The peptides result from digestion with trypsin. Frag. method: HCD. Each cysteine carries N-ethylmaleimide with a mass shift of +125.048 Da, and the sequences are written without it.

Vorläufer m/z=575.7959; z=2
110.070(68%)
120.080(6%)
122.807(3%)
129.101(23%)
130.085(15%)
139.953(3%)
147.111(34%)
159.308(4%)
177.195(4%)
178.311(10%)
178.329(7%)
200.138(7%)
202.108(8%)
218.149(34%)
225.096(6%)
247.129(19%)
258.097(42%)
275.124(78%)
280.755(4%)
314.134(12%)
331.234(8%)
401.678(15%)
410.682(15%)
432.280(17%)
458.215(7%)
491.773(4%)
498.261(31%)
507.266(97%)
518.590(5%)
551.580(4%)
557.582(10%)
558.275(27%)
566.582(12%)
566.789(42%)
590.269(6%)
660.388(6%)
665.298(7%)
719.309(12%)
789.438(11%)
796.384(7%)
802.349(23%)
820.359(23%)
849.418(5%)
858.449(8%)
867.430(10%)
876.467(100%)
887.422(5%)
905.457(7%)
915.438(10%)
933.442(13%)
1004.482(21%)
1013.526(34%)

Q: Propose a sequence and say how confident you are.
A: HHSEVETLAK
Match probability: 99%

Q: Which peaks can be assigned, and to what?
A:
110.070: imm. H
129.101: y1-H2O
130.085: y1-NH3
147.111: y1
200.138: y2-H2O
218.149: y2
225.096: int(HS)
247.129: a2
275.124: b2
331.234: y3
401.678: b7-H2O(2+)
410.682: b7(2+)
432.280: y4
458.215: b8-H2O(2+)
498.261: y9-H2O(2+)
507.266: y9(2+)
566.789: precursor-H2O(2+)
590.269: b5
660.388: y6
719.309: b6
789.438: y7
802.349: b7-H2O
820.359: b7
858.449: y8-H2O
876.467: y8
915.438: b8-H2O
933.442: b8
1004.482: b9
1013.526: y9

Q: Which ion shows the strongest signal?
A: The peak at m/z 876.467 is assigned to y8, which represents the last 8 residues (SEVETLAK), charge 1+.

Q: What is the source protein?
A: ornithine carbamoyltransferase (RHTO0S_06e07646g, A0A061AWF9, Rhodotorula toruloides), residues 169 to 178; it is shared, with other genes numbering 3.